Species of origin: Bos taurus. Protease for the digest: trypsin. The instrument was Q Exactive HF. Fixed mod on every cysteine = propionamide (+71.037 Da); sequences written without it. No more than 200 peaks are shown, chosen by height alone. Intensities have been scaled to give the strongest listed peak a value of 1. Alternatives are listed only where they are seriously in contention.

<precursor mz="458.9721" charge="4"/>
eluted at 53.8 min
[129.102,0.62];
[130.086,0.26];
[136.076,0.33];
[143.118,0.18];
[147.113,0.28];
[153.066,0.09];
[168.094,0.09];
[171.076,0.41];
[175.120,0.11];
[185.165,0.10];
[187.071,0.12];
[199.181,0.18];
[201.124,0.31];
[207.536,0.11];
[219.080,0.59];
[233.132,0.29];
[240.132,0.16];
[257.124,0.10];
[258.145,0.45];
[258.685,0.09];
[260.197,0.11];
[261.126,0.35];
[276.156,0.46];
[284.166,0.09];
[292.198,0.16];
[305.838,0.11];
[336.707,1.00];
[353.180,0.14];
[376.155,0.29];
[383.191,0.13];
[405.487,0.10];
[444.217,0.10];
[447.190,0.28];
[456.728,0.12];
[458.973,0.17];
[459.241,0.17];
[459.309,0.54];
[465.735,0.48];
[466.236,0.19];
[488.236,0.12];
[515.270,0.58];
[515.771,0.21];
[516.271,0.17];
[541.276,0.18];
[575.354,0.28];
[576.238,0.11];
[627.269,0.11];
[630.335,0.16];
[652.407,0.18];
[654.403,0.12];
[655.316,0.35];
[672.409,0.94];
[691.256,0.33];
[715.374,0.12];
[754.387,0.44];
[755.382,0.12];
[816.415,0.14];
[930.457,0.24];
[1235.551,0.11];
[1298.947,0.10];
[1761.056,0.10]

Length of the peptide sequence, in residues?
16 amino acid residues.

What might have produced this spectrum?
{"M[Oxidation]LDAEDIVNTARPDEK": "99%"}

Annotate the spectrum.
129.102 -> y1-H2O, 515.270 -> y9++, 465.735 -> y8++, 276.156 -> y2, 258.145 -> y2-H2O, 261.126 -> b2, 691.256 -> b6, 233.132 -> a2, 376.155 -> b3, 447.190 -> b4, 147.113 -> y1, 130.086 -> y1-NH3, 930.457 -> y8, 515.771 -> y9++ isotope, 466.236 -> y8++ isotope, 516.271 -> y9++ 2nd isotope, 458.973 -> p++++, 816.415 -> y7, 383.191 -> b4-CH4SO, 715.374 -> y6, 488.236 -> y4, 456.728 -> y8-H2O++, 576.238 -> b5

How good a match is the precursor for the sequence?
From the calculated m/z, 458.9728, an error of -1.6 ppm follows.

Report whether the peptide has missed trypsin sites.
No site was missed.

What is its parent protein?
Alpha-actinin-4 (ACTN4, A5D7D1), residues 240 to 255.